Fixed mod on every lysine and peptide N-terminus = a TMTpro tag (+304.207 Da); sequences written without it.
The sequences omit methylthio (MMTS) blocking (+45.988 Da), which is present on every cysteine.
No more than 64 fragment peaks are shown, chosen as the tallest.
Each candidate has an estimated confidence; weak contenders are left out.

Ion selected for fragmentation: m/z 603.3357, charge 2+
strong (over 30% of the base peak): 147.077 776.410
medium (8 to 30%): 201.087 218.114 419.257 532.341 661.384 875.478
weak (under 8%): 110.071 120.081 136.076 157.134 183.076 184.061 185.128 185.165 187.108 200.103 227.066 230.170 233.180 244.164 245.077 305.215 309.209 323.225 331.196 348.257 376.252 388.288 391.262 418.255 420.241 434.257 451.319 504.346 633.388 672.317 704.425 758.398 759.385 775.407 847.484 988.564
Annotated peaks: 147.077 -> y1 +Q, 218.114 -> y2 +A, 331.196 -> y3 +I, 419.257 -> b1 +N, 532.341 -> b2 +I, 661.384 -> b3 +E, 776.410 -> b4 +D, 875.478 -> b5 +V, 988.564 -> b6 +I, 200.103 -> y2-H2O, 201.087 -> y2-NH3, 758.398 -> b4-H2O, 759.385 -> b4-NH3, 391.262 -> a1, 504.346 -> a2, 633.388 -> a3, 847.484 -> a5, 157.134 -> int IA-CO, 185.128 -> int IA, 227.066 -> int ED-H2O, 245.077 -> int ED, 305.215 -> cleaved tag
Peptide candidates:
- NIEDVIAQ (confident, 99%)
PTMs: only the fixed ones | Monoisotopic mass: 1204.6624 Da | Backbone bonds with an ion: 7 of 7 | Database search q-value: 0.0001 | Protein: Large ribosomal subunit protein P2 (RPLP2, P05387) | Location: 50-57 | Organism: Homo sapiens | Observed mass: 1204.657 Da | Specificity: one end was not made by the enzyme

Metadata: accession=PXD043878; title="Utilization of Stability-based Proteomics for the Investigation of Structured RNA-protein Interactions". In terms of species, the sample is from Homo sapiens. Protease used: trypsin. Instrument = Orbitrap Exploris 480; fragmentation = HCD.